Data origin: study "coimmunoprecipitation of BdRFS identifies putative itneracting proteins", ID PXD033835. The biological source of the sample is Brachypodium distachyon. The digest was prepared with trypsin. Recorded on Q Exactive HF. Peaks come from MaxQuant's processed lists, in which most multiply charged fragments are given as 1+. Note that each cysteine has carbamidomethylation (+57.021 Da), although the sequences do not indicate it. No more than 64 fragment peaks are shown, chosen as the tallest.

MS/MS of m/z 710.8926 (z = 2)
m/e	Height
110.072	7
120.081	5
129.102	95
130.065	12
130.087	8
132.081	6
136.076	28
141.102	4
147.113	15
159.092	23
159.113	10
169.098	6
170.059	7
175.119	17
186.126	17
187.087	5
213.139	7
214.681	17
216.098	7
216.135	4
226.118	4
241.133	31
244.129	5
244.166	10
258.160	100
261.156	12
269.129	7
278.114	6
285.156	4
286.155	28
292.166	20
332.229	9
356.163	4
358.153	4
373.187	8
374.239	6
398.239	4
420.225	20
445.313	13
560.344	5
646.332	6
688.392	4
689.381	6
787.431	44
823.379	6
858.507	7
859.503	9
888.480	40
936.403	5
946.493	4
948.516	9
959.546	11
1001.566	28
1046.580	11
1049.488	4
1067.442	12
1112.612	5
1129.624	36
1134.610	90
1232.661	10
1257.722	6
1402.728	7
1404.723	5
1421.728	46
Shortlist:
1. YKQITPSVLSER - very high
Mods: none | Elemental formula: C63H105N17O20 | Matched intensity: 25% | Bonds covered: 6 of 11 | Precursor neutral mass: 1419.771 Da
Assignments: {"136.076": "imm(Y)", "175.119": "y1+", "292.166": "b2+", "373.187": "y3-H2O+", "420.225": "b3+", "787.431": "y7+", "888.480": "y8+", "1001.566": "y9+", "1129.624": "y10+", "1257.722": "y11+"}